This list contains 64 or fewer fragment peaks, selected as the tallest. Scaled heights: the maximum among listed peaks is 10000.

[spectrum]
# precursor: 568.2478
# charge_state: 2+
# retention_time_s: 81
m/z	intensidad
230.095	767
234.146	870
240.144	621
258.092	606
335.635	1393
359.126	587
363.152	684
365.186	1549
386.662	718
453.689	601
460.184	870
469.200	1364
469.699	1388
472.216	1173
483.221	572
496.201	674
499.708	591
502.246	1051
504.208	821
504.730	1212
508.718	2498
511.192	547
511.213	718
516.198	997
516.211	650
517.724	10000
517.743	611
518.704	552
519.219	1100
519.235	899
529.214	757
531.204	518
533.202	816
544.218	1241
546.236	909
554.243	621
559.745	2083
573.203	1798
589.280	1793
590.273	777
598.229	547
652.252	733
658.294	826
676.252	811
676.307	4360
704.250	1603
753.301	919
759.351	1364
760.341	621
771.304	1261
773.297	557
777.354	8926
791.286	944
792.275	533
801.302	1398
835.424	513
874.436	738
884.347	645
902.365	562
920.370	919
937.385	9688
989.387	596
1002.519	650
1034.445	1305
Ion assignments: y2 +SK at 234.146, y3 +M at 365.186, y4 +H at 502.246, y5 +S at 589.280, y6 +S at 676.307, y7 +T at 777.354, y8 +C[Carbamidomethyl] at 937.385, y8 2+ at 469.200, y9 +P at 1034.445, y9 2+ at 517.724, b4 at 460.184, b7 +SSH at 771.304, b8 +M at 902.365, b9 +S at 989.387, y6-H2O at 658.294, y7-H2O at 759.351, y7-NH3 at 760.341, y8-NH3 at 920.370, y9-H2O 2+ at 508.718, b5-H2O at 529.214, b7-H2O at 753.301, b8-H2O at 884.347, parent-NH3 2+ at 559.745, PC[Carbamidomethyl]-CO internal at 230.095, PC[Carbamidomethyl] internal at 258.092, PC[Carbamidomethyl]TSS internal at 533.202, y8 2+ iso1 at 469.699
Peptide: TPC[Carbamidomethyl]TSSHMSK (confidence 99%)
Calculated monoisotopic mass: 1134.4798 Da
Measured neutral mass: 1134.481 Da
Order taken from the database: none

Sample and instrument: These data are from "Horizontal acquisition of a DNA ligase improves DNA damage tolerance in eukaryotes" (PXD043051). Sample origin: Adineta vaga. Soluble protein extraction by Dounce lysis, dialysis, FASP tryptic digestion, nanoUHPLC (C18 25 cm) on timsTOF Pro (Bruker) nanoLC-MS/MS. Experimental condition: material: whole animal soluble protein extract. The protein sample was treated with trypsin for digestion. The instrument used was timsTOF Pro.